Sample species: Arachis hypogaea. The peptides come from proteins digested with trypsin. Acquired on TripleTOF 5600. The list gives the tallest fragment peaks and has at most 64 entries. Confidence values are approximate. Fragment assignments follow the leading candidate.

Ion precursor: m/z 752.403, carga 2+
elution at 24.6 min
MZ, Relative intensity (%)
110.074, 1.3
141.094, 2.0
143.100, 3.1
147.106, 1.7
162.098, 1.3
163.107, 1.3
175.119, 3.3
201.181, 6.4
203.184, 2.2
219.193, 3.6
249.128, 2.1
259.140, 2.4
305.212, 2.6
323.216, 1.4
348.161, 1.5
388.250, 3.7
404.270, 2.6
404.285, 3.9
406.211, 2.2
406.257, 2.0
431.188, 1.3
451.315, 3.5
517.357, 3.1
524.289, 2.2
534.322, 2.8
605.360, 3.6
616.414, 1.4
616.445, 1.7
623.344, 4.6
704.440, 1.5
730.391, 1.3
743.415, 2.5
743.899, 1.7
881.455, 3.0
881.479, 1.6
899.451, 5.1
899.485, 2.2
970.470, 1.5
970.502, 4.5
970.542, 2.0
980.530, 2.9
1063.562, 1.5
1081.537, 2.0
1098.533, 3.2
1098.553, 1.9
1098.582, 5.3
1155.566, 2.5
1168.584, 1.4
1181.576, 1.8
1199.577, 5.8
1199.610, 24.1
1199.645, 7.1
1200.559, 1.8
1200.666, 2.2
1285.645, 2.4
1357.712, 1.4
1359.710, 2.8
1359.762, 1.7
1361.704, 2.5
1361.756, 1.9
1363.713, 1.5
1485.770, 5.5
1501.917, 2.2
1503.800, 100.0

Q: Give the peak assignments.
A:
y(1)	175.119
y(4)	524.289
y(5)	623.344
y(7)	899.451
y(8)	970.502
y(9)	1098.553
b(1)	406.257
b(2)	534.322
b(3)	605.360
b(5)	881.479
b(6)	980.530
y(2)-NH3	259.140
y(3)-NH3	406.211
y(7)-H2O	881.455
y(9)-NH3	1081.537
b(7)-H2O	1063.562
p-H2O++	743.415
p-NH3++	743.899
whole tag	305.212

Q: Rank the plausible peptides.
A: (itraq8)-TQAFEVTFTR (prob. 0.99)

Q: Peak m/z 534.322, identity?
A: Ion b(2) is the peak at m/z 534.322: the first 2 residues (TQ), charge 1+.